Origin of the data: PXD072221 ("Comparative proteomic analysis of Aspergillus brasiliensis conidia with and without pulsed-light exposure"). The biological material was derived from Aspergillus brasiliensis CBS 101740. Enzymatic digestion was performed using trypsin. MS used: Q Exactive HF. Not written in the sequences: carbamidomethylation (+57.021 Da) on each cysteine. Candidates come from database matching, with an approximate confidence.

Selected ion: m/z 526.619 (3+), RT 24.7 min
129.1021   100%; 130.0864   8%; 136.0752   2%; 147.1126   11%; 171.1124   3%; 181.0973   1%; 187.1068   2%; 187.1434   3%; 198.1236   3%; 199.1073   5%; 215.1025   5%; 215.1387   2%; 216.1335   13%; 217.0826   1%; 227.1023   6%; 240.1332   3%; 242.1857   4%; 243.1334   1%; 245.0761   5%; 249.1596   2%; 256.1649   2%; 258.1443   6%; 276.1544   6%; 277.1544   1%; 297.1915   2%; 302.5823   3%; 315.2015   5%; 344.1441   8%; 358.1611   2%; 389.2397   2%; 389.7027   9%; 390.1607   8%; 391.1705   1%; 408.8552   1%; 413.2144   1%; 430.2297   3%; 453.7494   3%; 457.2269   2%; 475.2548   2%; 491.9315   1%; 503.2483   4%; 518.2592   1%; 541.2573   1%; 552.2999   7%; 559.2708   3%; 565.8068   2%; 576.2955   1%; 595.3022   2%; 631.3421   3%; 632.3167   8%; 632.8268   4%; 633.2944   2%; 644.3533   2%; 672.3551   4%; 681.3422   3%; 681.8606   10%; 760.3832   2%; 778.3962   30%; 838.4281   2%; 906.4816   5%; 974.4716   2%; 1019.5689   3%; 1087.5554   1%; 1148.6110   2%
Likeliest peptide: SKVDELKPEYIEK [high]
Elemental formula: C71H116N16O24
Monoisotopic mass: 1576.8348 Da
Explained intensity: 87%
Source protein: Uncharacterized protein (ASPBRDRAFT_39823, A0A1L9USF9)
Precursor neutral mass: 1576.835 Da
Order not shown by the fragments: S1-K2
Assigned peaks:
| m/z | ion |
|---|---|
| 129.1021 | y1-18 |
| 778.3962 | y6 |
| 216.1335 | b2 |
| 147.1126 | y1 |
| 681.8606 | y11^2 |
| 389.7027 | y6^2 |
| 344.1441 | int. VDE |
| 130.0864 | y1-17 |
| 632.3167 | y10^2 |
| 552.2999 | y4 |
| 227.1023 | int. PE |
| 276.1544 | y2 |
| 258.1443 | y2-18 |
| 215.1025 | int. VD |
| 315.2015 | b3 |
| 906.4816 | y7 |
| 245.0761 | int. DE |
| 199.1073 | b2-17 |
| 672.3551 | b6 |
| 503.2483 | int. PEYI |
| 242.1857 | int. LK |
| 198.1236 | b2-18 |
| 453.7494 | y7^2 |
| 681.3422 | y5 |
| 559.2708 | b5 |
| 430.2297 | b4 |
| 1019.5689 | y8 |
| 565.8068 | y9-18^2 |
| 358.1611 | int. DEL |
| 215.1387 | int. EL-28 |
| 457.2269 | int. VDEL |
| 136.0752 | immonium Y |
| 297.1915 | b3-18 |
| 760.3832 | y6-18 |
| 187.1068 | int. VD-28 |
| 389.2397 | y3 |
| 249.1596 | int. YI-28 |
| 595.3022 | b10^2 |
| 1148.6110 | y9 |
| 243.1334 | int. EL |
| 217.0826 | int. DE-28 |
| 518.2592 | int. KPEY |
| 277.1544 | int. YI |
| 541.2573 | b5-18 |